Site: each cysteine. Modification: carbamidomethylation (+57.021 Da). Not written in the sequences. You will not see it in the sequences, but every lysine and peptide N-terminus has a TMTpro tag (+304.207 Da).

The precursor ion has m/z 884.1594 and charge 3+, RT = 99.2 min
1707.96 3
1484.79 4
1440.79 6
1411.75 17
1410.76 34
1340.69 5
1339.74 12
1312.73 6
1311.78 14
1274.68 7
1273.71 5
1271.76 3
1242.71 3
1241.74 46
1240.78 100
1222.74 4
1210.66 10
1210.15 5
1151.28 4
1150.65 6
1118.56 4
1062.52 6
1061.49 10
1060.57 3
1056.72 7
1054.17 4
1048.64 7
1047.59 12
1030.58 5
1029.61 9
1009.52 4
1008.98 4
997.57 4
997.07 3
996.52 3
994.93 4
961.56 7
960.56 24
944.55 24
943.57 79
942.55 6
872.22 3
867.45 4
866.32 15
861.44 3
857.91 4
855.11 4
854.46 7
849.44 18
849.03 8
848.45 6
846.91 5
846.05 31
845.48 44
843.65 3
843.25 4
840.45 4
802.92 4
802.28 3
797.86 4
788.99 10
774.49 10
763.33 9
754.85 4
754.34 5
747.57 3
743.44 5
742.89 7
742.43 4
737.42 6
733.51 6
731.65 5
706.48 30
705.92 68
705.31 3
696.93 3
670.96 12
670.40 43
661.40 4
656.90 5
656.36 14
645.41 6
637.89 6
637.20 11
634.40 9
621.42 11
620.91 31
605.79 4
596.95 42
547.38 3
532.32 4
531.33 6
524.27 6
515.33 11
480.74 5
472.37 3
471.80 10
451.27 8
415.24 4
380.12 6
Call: QVLESVSYEAPSIPIVSTLTGR (firm)
Modified residues: only the fixed ones
Molecular formula: C112[13C]7H197N27[15N]2O38
Calculated mass: 2649.4550 Da
Precursor mass error: +0.5 ppm
Backbone bonds with an ion: 14 of 21
Source protein: Malonyl CoA-acyl carrier protein transacylase (KY5_7335, A0A291QLL4)
Protein positions: 2284-2305
Order taken from the database: Q1-L3, P11-S12, P14-I15, T18-T20, G21-R22
Fragment annotation: 1240.78: y12; 943.57: y9; 705.92: b10++; 1241.74: y12 M+1; 845.48: b13-H2O++; 670.40: b9++; 1410.76: b10; 620.91: y12++; 846.05: y16++; 944.55: y9 M+1; 960.56: b6; 1411.75: b10 M+1; 1311.78: y13; 656.36: y13++; 1339.74: b9; 1047.59: b7; 515.33: b2-NH3; 1210.66: b8; 774.49: b4; 788.99: b12-H2O++; 1029.61: b7-H2O; 634.40: y6; 1048.64: b7 M+1; 961.56: b6 M+1; 854.46: b13++; 1056.72: y10; 1312.73: y13 M+1; 645.41: b3; 733.51: y7; 942.55: b6-H2O; 1440.79: y14; 1340.69: b9 M+1; 1210.15: b20++; 1222.74: y12-H2O; 547.38: y5; 861.44: b5; 1707.96: b13

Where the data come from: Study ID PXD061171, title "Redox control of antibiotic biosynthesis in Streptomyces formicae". Sample: Streptomyces formicae. Experimental condition: material: whole-cell biomass; medium: SFM agar; time: 5 days growth. Protease: trypsin. Measured on Orbitrap Eclipse (CID). Fragment tolerance: 0.5 m/z.